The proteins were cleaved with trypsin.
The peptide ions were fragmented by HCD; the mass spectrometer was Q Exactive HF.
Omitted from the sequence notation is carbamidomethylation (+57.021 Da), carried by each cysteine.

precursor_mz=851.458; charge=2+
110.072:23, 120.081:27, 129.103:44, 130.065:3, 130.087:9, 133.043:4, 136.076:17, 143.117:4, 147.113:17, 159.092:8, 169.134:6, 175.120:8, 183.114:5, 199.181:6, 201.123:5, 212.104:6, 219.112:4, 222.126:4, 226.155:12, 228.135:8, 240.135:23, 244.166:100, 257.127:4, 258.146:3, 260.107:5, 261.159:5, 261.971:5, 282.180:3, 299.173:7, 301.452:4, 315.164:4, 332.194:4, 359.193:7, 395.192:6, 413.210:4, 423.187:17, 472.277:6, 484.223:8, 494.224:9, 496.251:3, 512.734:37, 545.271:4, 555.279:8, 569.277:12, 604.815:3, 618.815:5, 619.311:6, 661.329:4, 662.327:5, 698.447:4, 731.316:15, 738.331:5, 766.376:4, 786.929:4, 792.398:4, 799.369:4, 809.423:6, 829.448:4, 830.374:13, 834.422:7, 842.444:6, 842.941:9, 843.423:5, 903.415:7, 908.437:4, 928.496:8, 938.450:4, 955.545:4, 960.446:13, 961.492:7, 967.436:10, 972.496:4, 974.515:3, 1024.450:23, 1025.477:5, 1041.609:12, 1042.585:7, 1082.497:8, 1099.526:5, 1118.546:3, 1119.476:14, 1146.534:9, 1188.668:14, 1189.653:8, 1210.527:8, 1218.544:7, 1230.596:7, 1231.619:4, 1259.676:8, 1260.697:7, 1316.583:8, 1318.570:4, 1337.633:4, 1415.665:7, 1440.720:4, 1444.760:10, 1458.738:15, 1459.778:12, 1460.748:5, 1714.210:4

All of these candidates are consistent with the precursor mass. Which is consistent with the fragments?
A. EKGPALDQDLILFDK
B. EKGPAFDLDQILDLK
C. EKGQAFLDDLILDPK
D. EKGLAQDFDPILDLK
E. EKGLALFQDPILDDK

C, sequence EKGQAFLDDLILDPK. Ion types: b and y; matched: 5 for A, 5 for B, 14 for C, 6 for D and 5 for E.

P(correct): 0.99
Peak identities: immonium F (120.081), y1-H2O (129.103), y1-NH3 (130.087), y1 (147.113), y2-H2O (226.155), b2-H2O (240.135), y2 (244.166), b2 (258.146), b3 (315.164), internal AFL (332.194), y3 (359.193), y4 (472.277), b9-NH3++ (494.224), b5-H2O (496.251), b6 (661.329), y6 (698.447), y14++ (786.929), precursor-H2O++ (842.444), precursor-NH3++ (842.941), y8 (928.496), b10-H2O (1099.526), y10 (1188.668), y11 (1259.676), b13-H2O (1440.720), y13 (1444.760), b13 (1458.738)
Likely co-fragmented peptide: RDGTWDVHGIVSFGSSLGCNYPK [z=3] - b7 (830.374), b8 (967.436), y9 (1025.477), y10 (1082.497), y12 (1316.583), y13 (1415.665)